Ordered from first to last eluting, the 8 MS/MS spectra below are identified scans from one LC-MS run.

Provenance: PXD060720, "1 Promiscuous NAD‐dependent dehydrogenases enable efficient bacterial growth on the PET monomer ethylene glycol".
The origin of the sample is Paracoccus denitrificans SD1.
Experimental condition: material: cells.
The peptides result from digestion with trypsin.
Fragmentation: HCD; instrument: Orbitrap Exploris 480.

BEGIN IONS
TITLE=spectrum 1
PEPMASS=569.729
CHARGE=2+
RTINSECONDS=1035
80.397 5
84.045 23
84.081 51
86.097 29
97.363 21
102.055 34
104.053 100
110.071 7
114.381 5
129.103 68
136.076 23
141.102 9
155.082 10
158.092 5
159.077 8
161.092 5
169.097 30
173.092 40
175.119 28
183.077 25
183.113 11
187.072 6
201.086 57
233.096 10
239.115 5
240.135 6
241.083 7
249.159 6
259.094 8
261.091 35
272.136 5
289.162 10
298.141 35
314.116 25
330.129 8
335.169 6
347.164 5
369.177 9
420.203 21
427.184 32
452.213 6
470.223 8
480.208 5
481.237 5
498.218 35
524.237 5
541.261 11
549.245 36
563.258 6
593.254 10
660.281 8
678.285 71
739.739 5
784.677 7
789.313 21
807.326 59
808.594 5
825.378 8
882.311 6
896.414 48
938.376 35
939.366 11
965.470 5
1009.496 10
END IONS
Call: EAMEEEMNR - 0.99
Chemical formula: C43H71N13O19S2
Backbone bonds with an ion: 7 of 8
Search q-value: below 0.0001
From protein: Pyruvate dehydrogenase E1 component subunit beta (Pden_3891, A1B8W3)
Protein positions: 142-150
Observed mass: 1137.443 Da
Stretches of unproven order: E1-A2
Interpreted peaks: 84.045 [immonium E-H2O], 102.055 [a1], 104.053 [immonium M], 158.092 [y1-NH3], 173.092 [a2], 175.119 [y1], 183.077 [b2-H2O], 201.086 [b2], 233.096 [ME-CO internal], 241.083 [EE-H2O internal], 259.094 [EE internal], 261.091 [ME internal], 272.136 [y2-NH3], 289.162 [y2], 314.116 [b3-H2O], 420.203 [y3], 549.245 [y4], 660.281 [y5-H2O], 678.285 [y5], 789.313 [y6-H2O], 807.326 [y6], 938.376 [y7]

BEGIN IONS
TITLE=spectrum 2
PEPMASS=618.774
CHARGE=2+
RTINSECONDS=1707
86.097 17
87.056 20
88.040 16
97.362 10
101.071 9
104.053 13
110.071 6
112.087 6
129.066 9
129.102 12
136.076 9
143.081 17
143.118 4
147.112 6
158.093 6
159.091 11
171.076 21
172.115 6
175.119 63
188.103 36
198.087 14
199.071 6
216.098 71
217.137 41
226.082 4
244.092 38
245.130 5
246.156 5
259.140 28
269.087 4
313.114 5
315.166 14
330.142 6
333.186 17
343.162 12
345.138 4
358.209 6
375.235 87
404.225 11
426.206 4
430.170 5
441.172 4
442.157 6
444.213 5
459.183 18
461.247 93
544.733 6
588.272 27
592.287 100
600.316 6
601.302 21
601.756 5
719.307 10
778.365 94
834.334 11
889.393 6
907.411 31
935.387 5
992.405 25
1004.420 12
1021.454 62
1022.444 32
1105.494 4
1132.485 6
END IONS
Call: NTNEWMGASAR - 0.99
Chemical formula: C50H77N17O18S
Backbone bonds with an ion: 9 of 10
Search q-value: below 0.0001
From protein: Polyhydroxyalkanoate depolymerase, intracellular (Pden_0957, A1B0M4)
Protein positions: 21-31
Observed mass: 1235.533 Da
Stretches of unproven order: N1-T2
Interpreted peaks: 87.056 [a1], 101.071 [GA-CO internal], 104.053 [immonium M], 112.087 [immonium R-NH3], 129.066 [GA internal], 158.093 [y1-NH3], 159.091 [immonium W], 175.119 [y1], 188.103 [a2], 198.087 [b2-H2O], 199.071 [b2-NH3], 216.098 [b2], 226.082 [NE-H2O internal], 244.092 [NE internal], 246.156 [y2], 313.114 [b3-NH3], 330.142 [b3], 333.186 [y3], 345.138 [TNE internal], 404.225 [y4], 430.170 [NEW internal], 441.172 [b4-H2O], 442.157 [b4-NH3], 459.183 [b4], 461.247 [y5], 592.287 [y6], 778.365 [y7], 889.393 [y8-H2O], 907.411 [y8], 1004.420 [y9-NH3], 1021.454 [y9]

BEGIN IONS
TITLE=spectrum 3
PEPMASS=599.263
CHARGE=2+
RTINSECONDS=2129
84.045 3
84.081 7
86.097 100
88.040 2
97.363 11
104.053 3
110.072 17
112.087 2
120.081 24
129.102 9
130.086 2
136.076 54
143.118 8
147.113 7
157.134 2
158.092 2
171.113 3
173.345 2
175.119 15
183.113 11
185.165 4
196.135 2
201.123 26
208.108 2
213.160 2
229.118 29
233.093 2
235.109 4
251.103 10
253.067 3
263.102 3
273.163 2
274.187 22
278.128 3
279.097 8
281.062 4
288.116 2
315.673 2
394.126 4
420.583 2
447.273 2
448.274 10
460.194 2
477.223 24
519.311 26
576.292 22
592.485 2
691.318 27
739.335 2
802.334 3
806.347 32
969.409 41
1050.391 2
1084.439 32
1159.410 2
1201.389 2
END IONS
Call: IDYDDVAQCR - 0.90
From protein: Proline--tRNA ligase (proS, A1B1L0)
Protein positions: 237-246
Observed mass: 1196.511 Da
Interpreted peaks: 84.045 [immonium Q-NH3], 86.097 [immonium L/I], 88.040 [immonium D], 112.087 [immonium R-NH3], 136.076 [immonium Y], 143.118 [VA-CO internal], 158.092 [y1-NH3], 171.113 [VA internal], 175.119 [y1], 201.123 [a2], 229.118 [b2], 251.103 [DY-CO internal], 278.128 [y2], 279.097 [DY internal], 394.126 [DYD internal], 460.194 [y4-NH3], 477.223 [y4], 576.292 [y5], 691.318 [y6], 806.347 [y7], 969.409 [y8], 1084.439 [y9]

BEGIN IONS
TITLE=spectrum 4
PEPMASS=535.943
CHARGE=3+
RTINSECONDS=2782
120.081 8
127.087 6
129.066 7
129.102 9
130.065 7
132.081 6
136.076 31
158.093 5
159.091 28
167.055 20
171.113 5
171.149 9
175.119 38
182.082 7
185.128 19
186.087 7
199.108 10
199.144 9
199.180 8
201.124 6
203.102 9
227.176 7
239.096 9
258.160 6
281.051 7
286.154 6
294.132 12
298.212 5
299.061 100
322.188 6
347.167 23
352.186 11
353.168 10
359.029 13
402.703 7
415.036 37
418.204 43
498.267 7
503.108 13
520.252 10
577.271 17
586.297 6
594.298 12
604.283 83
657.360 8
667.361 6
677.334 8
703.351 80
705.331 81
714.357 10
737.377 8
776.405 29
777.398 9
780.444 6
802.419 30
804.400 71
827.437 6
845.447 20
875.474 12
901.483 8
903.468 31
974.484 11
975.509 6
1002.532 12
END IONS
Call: RYEAGQVVVWAGDR - 0.99
Chemical formula: C71H108N22O21
Backbone bonds with an ion: 9 of 13
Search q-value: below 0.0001
From protein: Putative transcriptional regulator, Crp/Fnr family (Pden_1850, A1B353)
Protein positions: 6-19
Observed mass: 1604.807 Da
Stretches of unproven order: R1-A4, G12-D13
Interpreted peaks: 129.066 [AG internal], 136.076 [immonium Y], 158.093 [y1-NH3], 159.091 [immonium W], 171.149 [VV-CO internal], 175.119 [y1], 186.087 [GQ internal], 199.144 [VV internal], 258.160 [VW-CO internal], 286.154 [VW internal], 294.132 [y5-NH3(2+)], 298.212 [VVV internal], 347.167 [y3], 353.168 [b6(2+)], 402.703 [b7(2+)], 418.204 [y4], 520.252 [b4], 577.271 [b5], 586.297 [b10-NH3(2+)], 604.283 [y5], 677.334 [a6], 703.351 [y6], 705.331 [b6], 776.405 [a7], 802.419 [y7], 804.400 [b7], 875.474 [a8], 901.483 [y8], 903.468 [b8], 1002.532 [b9]

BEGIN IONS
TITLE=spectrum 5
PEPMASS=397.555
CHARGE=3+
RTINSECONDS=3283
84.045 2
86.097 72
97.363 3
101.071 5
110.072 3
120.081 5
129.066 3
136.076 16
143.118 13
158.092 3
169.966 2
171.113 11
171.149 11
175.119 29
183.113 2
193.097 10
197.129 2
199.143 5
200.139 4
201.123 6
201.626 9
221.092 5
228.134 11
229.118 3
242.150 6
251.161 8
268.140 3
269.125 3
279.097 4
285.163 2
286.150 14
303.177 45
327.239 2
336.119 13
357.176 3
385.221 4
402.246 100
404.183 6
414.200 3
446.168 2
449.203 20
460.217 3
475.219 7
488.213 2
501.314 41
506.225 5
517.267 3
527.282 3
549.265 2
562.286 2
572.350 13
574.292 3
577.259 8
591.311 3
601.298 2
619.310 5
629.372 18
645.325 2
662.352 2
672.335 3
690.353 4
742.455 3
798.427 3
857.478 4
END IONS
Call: IGYDLGAVVQR - 0.99
Chemical formula: C53H87N15O16
Backbone bonds with an ion: 9 of 10
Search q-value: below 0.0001
From protein: Dihydrolipoyl dehydrogenase (Pden_0611, A1AZM9)
Protein positions: 76-86
Observed mass: 1189.643 Da
Stretches of unproven order: I1-G2
Interpreted peaks: 84.045 [immonium Q-NH3], 86.097 [immonium L/I], 101.071 [immonium Q], 129.066 [GA internal], 136.076 [immonium Y], 143.118 [a2], 158.092 [y1-NH3], 171.113 [b2], 171.149 [VV-CO internal], 175.119 [y1], 193.097 [GY-CO internal], 199.143 [VV internal], 200.139 [VQ-CO internal], 201.123 [DL-CO internal], 201.626 [y3(2+)], 221.092 [GY internal], 228.134 [VQ internal], 229.118 [DL internal], 242.150 [LGA internal], 251.161 [y4(2+)], 279.097 [YD internal], 286.150 [y2-NH3], 303.177 [y2], 336.119 [GYD internal], 357.176 [DLGA internal], 385.221 [y3-NH3], 402.246 [y3], 449.203 [b4], 501.314 [y4], 562.286 [b5], 572.350 [y5], 591.311 [a6], 601.298 [b6-H2O], 619.310 [b6], 629.372 [y6], 672.335 [b7-H2O], 742.455 [y7], 857.478 [y8]

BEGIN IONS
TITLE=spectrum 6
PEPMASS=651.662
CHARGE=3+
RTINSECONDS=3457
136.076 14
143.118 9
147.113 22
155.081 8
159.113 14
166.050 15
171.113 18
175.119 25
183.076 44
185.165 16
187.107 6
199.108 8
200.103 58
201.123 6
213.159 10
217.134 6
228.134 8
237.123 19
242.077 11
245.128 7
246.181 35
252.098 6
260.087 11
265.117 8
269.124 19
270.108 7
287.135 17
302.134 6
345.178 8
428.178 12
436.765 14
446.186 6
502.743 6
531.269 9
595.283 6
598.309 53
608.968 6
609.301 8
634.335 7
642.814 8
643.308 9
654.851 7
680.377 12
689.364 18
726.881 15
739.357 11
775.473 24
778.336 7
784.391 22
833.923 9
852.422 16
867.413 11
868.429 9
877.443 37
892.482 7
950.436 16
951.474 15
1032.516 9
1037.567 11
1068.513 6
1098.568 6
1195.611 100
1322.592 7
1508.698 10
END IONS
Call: AQSVDSGLPFVYGRDDVK - 0.99
Chemical formula: C86H133N23O29
Backbone bonds with an ion: 11 of 17
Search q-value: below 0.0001
From protein: 3-hydroxy-D-aspartate aldolase (bhcC, A1B8Z1)
Protein positions: 308-325
Observed mass: 1951.964 Da
Stretches of unproven order: A1-Q2, S6-G7, F10-V11, G13-D16
Interpreted peaks: 136.076 [immonium Y], 143.118 [GL-CO internal], 147.113 [y1], 159.113 [SV-CO internal], 171.113 [GL internal], 183.076 [b2-NH3], 187.107 [SV internal], 200.103 [b2], 217.134 [PF-CO internal], 242.077 [DSG-H2O internal], 245.128 [PF internal], 246.181 [y2], 260.087 [DSG internal], 269.124 [b3-H2O], 270.108 [b3-NH3], 287.135 [b3], 302.134 [SVD internal], 598.309 [y10(2+)], 654.851 [y11(2+)], 689.364 [y6], 726.881 [y13(2+)], 784.391 [y14(2+)], 833.923 [y15(2+)], 852.422 [y7], 868.429 [y16-H2O(2+)], 877.443 [y16(2+)], 1098.568 [y9], 1195.611 [y10]

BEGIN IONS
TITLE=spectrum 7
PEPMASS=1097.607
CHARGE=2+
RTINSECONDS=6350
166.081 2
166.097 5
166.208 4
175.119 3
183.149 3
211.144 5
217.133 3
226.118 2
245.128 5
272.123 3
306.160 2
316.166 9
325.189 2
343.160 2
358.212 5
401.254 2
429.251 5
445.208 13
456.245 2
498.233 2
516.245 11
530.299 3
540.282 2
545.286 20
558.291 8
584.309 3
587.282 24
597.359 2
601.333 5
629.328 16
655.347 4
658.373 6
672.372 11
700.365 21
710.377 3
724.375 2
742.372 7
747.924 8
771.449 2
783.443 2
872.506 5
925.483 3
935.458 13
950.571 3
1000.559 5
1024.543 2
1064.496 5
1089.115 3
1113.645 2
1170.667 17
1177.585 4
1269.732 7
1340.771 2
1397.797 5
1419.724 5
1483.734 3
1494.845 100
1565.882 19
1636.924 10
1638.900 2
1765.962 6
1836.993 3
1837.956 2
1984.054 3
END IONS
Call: LPFAEAAPGAVGLQTLLPAAMR - 0.99
Chemical formula: C100H164N26O27S
Backbone bonds with an ion: 18 of 21
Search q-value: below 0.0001
From protein: Dihydroorotase (Pden_2554, A1B547)
Protein positions: 314-335
Observed mass: 2193.199 Da
Stretches of unproven order: L1-P2, P18-A20
Interpreted peaks: 175.119 [y1], 183.149 [a2], 211.144 [b2], 217.133 [PF-CO internal], 226.118 [APG internal], 245.128 [PF internal], 272.123 [AEA internal], 306.160 [y2], 316.166 [PFA internal], 325.189 [PGAV internal], 343.160 [AEAA internal], 358.212 [b3], 401.254 [a4], 429.251 [b4], 445.208 [PFAE internal], 516.245 [PFAEA internal], 530.299 [a5], 540.282 [b5-H2O], 545.286 [y5], 558.291 [b5], 587.282 [PFAEAA internal], 601.333 [a6], 629.328 [b6], 658.373 [y6], 672.372 [a7], 700.365 [b7], 747.924 [y15(2+)], 771.449 [y7], 783.443 [y16(2+)], 872.506 [y8], 925.483 [b10], 1000.559 [y9], 1024.543 [b11], 1113.645 [y10], 1170.667 [y11], 1269.732 [y12], 1340.771 [y13], 1397.797 [y14], 1494.845 [y15], 1565.882 [y16], 1636.924 [y17], 1765.962 [y18], 1836.993 [y19], 1984.054 [y20]
Another precursor seems to contribute: GLELLAAGQDIDYVGATSVELIEPGESAGVYR (3+, m/z 1098.23): 597.359 [b6], 935.458 [y9], 1064.496 [y10], 1177.585 [y11]

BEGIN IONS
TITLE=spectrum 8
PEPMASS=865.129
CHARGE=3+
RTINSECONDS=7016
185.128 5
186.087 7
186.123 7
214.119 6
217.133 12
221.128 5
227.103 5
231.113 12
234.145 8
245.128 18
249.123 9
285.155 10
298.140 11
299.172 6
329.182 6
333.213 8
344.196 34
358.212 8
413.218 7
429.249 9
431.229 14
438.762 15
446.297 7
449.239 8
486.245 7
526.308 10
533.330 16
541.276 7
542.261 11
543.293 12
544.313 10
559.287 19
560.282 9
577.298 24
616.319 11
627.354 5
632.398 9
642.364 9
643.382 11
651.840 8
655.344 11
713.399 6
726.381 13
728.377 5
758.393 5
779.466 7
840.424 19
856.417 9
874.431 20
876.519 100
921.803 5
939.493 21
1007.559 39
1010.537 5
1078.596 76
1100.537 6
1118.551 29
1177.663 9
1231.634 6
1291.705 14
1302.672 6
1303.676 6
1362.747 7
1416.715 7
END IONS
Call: FTLSQPEAPFLANVAMPFVSIVSK - 0.99
Chemical formula: C122H189N27O33S
Backbone bonds with an ion: 17 of 23
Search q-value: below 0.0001
From protein: Extracellular solute-binding protein, family 5 (Pden_1671, A1B2M4)
Protein positions: 166-189
Observed mass: 2592.365 Da
Stretches of unproven order: F1-T2, L3-S4, P6-A8, P9-F10, S23-K24
Interpreted peaks: 185.128 [LA internal], 186.087 [AN internal], 186.123 [NV-CO internal], 214.119 [NV internal], 217.133 [PF-CO internal], 221.128 [a2], 227.103 [PE internal], 231.113 [b2-H2O], 234.145 [y2], 245.128 [PF internal], 249.123 [b2], 285.155 [ANV internal], 298.140 [PEA internal], 299.172 [LAN internal], 329.182 [LSQ internal], 333.213 [y3], 344.196 [b3-H2O], 358.212 [PFL internal], 429.249 [APFL internal], 431.229 [b4-H2O], 438.762 [y8(2+)], 446.297 [y4], 449.239 [b4], 533.330 [y5], 542.261 [PEAPF internal], 543.293 [PFLAN internal], 544.313 [PFVSI internal], 559.287 [b5-H2O], 577.298 [b5], 632.398 [y6], 642.364 [PFLANV internal], 643.382 [PFVSIV internal], 655.344 [PEAPFL internal], 779.466 [y7], 856.417 [b8-H2O], 874.431 [b8], 876.519 [y8], 1007.559 [y9], 1078.596 [y10], 1100.537 [b10-H2O], 1118.551 [b10], 1177.663 [y11], 1231.634 [b11], 1291.705 [y12], 1302.672 [b12], 1303.676 [b12 13C], 1362.747 [y13], 1416.715 [b13]